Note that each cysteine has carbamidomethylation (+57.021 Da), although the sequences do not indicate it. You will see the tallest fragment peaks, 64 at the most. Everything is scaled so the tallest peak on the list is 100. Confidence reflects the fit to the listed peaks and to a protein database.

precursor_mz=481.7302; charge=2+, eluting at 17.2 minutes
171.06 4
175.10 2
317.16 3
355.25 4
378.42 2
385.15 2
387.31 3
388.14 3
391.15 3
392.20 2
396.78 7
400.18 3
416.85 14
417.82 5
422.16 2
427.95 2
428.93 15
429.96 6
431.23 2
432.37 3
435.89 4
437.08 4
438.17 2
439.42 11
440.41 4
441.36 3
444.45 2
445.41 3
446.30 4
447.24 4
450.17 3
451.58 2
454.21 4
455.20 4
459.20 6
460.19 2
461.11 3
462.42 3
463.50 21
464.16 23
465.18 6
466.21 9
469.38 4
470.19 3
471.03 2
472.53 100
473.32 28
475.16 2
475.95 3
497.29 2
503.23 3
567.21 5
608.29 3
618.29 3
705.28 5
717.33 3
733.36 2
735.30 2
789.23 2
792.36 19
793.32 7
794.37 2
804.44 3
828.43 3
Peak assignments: y1 +R (175.10) | y5 (503.23) | y7 +SD (705.28) | y8 +S (792.36) | b2 +GL (171.06) | b8 (717.33) | parent-H2O²⁺ (472.53) | y8 13C (793.32)
Possible peptides:
* GLSSDDAAAR	firm
Formula: C37H63N13O17
Bonds covered: 5 of 9
Observed mass: 961.446 Da
Residues whose order the peaks leave open: G1-L2, S4-D5, D6-A8

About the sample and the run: Proteolysis: trypsin. Fragmentation | CID. The fragment scans are low resolution (about ±0.5 m/z).